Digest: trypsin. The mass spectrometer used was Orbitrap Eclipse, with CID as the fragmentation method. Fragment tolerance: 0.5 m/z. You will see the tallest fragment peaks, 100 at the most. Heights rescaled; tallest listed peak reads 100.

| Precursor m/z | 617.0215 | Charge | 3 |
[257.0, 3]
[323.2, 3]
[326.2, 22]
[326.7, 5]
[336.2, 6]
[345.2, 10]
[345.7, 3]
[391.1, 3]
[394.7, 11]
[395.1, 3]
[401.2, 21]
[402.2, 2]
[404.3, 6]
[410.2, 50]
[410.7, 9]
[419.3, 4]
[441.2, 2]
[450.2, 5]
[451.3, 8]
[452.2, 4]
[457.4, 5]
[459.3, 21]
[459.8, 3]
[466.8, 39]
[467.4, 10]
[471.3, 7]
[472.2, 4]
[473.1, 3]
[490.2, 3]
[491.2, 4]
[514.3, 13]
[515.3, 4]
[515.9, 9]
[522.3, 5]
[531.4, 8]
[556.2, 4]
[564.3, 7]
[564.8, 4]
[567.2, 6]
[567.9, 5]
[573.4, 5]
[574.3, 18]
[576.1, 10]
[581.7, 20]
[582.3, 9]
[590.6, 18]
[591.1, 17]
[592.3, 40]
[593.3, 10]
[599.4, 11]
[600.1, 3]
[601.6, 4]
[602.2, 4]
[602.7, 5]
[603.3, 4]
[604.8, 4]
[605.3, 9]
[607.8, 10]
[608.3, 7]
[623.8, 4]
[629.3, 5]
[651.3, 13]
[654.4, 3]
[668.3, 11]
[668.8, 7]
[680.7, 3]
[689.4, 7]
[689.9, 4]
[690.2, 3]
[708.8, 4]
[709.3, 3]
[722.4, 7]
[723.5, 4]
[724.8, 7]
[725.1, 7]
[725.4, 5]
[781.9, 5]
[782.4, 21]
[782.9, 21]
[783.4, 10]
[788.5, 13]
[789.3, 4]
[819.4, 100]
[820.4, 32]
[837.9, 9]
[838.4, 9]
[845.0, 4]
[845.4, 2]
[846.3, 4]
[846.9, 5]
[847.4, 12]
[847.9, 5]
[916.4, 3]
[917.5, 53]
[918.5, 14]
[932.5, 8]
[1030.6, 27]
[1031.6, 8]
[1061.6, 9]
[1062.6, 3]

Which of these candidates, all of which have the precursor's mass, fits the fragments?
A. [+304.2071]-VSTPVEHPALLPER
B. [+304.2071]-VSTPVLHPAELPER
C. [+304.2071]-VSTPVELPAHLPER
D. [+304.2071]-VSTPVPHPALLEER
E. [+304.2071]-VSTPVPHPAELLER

[+304.2071]-VSTPVELPAHLPER (C). b and y ions matched to peaks: 18 for A, 15 for B, 22 for C, 11 for D and 10 for E.

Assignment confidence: confident, 99%
Ion assignments:
- 326.2: y5++
- 401.2: y3+
- 402.2: y3+ M+1
- 404.3: b1+
- 410.2: y7++
- 466.8: y8++
- 514.3: y4+
- 515.3: y4+ M+1
- 515.9: b7++
- 531.4: y9++
- 574.3: b3-H2O+
- 592.3: b3+
- 593.3: b3+ M+1
- 629.3: y11++
- 651.3: y5+
- 668.3: b10++
- 689.4: b4+
- 722.4: y6+
- 788.5: b5+
- 789.3: b5+ M+1
- 819.4: y7+
- 820.4: y7+ M+1
- 838.4: b13++
- 917.5: b6+
- 918.5: b6+ M+1
- 932.5: y8+
- 1030.6: b7+
- 1031.6: b7+ M+1
- 1061.6: y9+
- 1062.6: y9+ M+1